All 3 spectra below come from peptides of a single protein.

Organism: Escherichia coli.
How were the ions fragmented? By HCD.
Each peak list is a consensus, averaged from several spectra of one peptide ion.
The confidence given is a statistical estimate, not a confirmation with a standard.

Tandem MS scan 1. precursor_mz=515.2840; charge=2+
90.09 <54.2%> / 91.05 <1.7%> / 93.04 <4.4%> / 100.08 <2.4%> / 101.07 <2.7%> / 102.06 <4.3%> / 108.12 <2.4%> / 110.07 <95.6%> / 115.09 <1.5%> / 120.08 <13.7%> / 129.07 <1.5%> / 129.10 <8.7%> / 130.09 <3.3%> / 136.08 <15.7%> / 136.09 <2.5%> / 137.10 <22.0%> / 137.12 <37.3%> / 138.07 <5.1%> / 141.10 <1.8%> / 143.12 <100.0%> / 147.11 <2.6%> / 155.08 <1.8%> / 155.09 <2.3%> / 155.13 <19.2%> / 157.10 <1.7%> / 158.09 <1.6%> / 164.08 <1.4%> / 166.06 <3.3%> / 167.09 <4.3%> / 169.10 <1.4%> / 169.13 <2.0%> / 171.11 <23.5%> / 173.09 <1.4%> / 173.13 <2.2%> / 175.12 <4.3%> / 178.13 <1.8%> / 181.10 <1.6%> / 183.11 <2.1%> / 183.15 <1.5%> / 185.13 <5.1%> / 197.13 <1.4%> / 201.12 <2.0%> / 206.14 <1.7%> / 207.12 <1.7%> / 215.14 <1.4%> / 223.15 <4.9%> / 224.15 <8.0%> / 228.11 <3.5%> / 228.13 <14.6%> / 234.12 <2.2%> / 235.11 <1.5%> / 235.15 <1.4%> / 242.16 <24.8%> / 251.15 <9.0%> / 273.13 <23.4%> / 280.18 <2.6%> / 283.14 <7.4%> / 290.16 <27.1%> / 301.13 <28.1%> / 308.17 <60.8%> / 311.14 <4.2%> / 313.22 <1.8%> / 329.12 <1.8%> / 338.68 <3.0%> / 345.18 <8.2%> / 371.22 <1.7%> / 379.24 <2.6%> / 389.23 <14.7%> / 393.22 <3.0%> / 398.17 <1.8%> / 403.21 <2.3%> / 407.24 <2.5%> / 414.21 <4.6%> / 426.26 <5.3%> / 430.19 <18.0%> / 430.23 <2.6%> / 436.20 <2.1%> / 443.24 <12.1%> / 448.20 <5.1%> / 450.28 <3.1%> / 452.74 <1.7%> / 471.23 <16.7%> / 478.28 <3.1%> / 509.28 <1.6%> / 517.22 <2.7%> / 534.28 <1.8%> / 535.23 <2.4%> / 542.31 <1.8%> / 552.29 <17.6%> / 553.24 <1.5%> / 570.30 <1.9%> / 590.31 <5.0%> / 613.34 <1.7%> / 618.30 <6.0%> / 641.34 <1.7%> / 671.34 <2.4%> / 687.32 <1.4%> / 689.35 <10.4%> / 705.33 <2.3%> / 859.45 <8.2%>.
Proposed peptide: AVGLHYFSK[+8.0142] [0.99]
Peak annotations: 155.13 = y1 +K[+8.0142] | 242.16 = y2 +S | 389.23 = y3 +F | 552.29 = y4 +Y | 689.35 = y5 +H | 345.18 = y5++ | 859.45 = y7 +GL | 430.23 = y7++ | 171.11 = b2 +AV | 228.13 = b3 +G | 478.28 = b5 +LH | 641.34 = b6 +Y | 137.12 = y1-H2O | 224.15 = y2-H2O | 371.22 = y3-H2O | 534.28 = y4-H2O | 671.34 = y5-H2O | 143.12 = a2 | 450.28 = a5 | 613.34 = a6 | 129.10 = int(VG-CO) | 157.10 = int(VG) | 223.15 = int(LH-CO) | 235.11 = int(FS) | 251.15 = int(LH) | 273.13 = int(HY-CO) | 283.14 = int(YF-CO) | 301.13 = int(HY) | 308.17 = int(GLH) | 311.14 = int(YF) | 398.17 = int(YFS) | 407.24 = int(VGLH) | 414.21 = int(LHY) | 448.20 = int(HYF) | 471.23 = int(GLHY) | 535.23 = int(HYFS) | 110.07 = imm H | 120.08 = imm F | 136.08 = imm Y

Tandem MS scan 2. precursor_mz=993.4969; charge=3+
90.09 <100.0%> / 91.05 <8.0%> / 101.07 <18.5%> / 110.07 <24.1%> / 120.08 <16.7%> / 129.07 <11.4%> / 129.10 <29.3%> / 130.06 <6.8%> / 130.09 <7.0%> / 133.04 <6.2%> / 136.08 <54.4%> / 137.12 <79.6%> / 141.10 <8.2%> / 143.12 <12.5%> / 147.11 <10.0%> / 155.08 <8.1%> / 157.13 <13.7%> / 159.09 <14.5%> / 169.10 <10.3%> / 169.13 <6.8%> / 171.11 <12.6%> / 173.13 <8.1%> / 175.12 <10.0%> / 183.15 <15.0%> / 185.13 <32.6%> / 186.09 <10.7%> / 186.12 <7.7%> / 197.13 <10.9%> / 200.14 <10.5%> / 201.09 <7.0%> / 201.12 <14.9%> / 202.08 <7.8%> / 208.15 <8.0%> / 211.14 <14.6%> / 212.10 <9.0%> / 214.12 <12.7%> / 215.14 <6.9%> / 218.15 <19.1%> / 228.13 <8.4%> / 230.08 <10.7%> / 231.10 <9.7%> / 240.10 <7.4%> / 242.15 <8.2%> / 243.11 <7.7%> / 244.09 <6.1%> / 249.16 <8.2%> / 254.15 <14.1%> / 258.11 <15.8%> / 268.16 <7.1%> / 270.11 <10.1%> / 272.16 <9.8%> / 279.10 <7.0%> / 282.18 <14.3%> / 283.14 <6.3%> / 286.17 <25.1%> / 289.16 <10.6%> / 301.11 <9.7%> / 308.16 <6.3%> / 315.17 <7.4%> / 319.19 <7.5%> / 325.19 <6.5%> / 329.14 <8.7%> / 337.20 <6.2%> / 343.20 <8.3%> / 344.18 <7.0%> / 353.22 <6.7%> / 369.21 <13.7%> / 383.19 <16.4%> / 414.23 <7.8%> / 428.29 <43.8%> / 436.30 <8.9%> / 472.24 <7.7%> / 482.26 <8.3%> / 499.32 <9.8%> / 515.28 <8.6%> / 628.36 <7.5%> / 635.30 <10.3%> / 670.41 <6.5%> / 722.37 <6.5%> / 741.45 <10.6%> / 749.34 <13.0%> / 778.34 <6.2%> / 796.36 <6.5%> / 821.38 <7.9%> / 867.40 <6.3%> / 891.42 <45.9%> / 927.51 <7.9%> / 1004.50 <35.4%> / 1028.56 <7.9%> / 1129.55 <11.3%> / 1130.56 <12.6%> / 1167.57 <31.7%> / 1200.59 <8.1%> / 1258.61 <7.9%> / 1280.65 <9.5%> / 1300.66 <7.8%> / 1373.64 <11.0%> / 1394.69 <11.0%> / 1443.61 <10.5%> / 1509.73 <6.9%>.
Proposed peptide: K[+8.0142]AEQWATGLKYDANNIYLAANYGETR[+10.0083] [0.99]
Peak annotations: 185.13 = y1 +R[+10.0083] | 286.17 = y2 +T | 472.24 = y4 +GE | 635.30 = y5 +Y | 749.34 = y6 +N | 891.42 = y8 +AA | 1004.50 = y9 +L | 1167.57 = y10 +Y | 1280.65 = y11 +I | 1394.69 = y12 +N | 208.15 = b2 +K[+8.0142]A | 337.20 = b3 +E | 722.37 = b6 +QWA | 268.16 = y2-H2O | 319.19 = b3-H2O | 254.15 = int(TGL-H2O) | 272.16 = int(TGL) | 301.11 = int(DAN) | 329.14 = int(AEQ) | 343.20 = int(ATGL) | 101.07 = imm Q | 136.08 = imm Y | 159.09 = imm W

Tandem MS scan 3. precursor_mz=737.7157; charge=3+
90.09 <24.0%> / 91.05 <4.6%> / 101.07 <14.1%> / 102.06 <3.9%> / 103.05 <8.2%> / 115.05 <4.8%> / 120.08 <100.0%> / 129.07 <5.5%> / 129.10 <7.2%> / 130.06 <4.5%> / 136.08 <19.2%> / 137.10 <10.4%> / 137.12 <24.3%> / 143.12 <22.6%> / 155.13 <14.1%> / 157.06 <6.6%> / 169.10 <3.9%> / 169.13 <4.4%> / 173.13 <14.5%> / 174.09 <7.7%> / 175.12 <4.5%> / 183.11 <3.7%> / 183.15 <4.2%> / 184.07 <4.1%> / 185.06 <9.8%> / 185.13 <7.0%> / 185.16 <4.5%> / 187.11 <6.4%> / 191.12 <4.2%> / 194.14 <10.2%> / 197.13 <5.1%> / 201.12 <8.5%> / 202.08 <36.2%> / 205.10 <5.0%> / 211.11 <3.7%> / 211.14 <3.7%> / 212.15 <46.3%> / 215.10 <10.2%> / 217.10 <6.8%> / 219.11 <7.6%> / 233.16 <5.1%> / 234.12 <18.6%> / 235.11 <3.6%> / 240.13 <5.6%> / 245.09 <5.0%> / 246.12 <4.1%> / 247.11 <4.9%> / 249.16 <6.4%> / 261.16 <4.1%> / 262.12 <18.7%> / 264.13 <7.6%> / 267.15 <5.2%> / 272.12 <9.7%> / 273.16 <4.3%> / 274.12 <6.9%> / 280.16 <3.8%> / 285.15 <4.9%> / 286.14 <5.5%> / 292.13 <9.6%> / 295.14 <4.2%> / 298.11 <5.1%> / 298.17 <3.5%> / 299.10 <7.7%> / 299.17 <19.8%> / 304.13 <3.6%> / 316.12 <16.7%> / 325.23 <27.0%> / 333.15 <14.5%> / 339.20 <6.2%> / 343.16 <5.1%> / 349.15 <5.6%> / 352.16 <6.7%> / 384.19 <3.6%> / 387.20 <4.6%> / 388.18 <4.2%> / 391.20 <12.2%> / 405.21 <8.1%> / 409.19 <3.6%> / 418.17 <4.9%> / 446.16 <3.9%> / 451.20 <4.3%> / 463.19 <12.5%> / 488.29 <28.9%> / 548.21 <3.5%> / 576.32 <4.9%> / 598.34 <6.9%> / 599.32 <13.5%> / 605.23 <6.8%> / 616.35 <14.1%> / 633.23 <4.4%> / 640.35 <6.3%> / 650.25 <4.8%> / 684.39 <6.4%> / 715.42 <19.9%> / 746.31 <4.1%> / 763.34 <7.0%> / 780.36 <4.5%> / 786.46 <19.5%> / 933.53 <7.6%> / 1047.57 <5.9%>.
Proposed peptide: NSNFFGLVDGLNFAVQYLGK[+8.0142] [0.99]
Peak annotations: 155.13 = y1 +K[+8.0142] | 212.15 = y2 +G | 325.23 = y3 +L | 488.29 = y4 +Y | 616.35 = y5 +Q | 715.42 = y6 +V | 786.46 = y7 +A | 933.53 = y8 +F | 1047.57 = y9 +N | 202.08 = b2 +NS | 316.12 = b3 +N | 463.19 = b4 +F | 780.36 = b7 +FGL | 137.12 = y1-H2O | 194.14 = y2-H2O | 599.32 = y5-NH3 | 184.07 = b2-H2O | 185.06 = b2-NH3 | 298.11 = b3-H2O | 299.10 = b3-NH3 | 446.16 = b4-NH3 | 650.25 = b6-NH3 | 763.34 = b7-NH3 | 174.09 = a2 | 187.11 = int(VD-CO) | 191.12 = int(FA-CO) | 205.10 = int(FG) | 215.10 = int(VD) | 219.11 = int(FA) | 234.12 = int(NF-CO) | 262.12 = int(NF) | 264.13 = int(QY-CO) | 267.15 = int(FF-CO) | 272.12 = int(VDG) | 285.15 = int(GLN) | 286.14 = int(DGL) | 292.13 = int(QY) | 295.14 = int(FF) | 299.17 = int(AVQ) | 333.15 = int(NFA) | 349.15 = int(SNF) | 352.16 = int(FFG) | 391.20 = int(VQY) | 405.21 = int(QYL) | 409.19 = int(NFF) | 101.07 = imm Q | 120.08 = imm F | 136.08 = imm Y

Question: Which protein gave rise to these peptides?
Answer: Outer membrane porin F (ompF, P02931).

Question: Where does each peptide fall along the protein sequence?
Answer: AVGLHYFSK (39-47), NSNFFGLVDGLNFAVQYLGK (163-182), KAEQWATGLKYDANNIYLAANYGETR (232-257).

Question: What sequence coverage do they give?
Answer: They cover 55 of 362 residues (15%).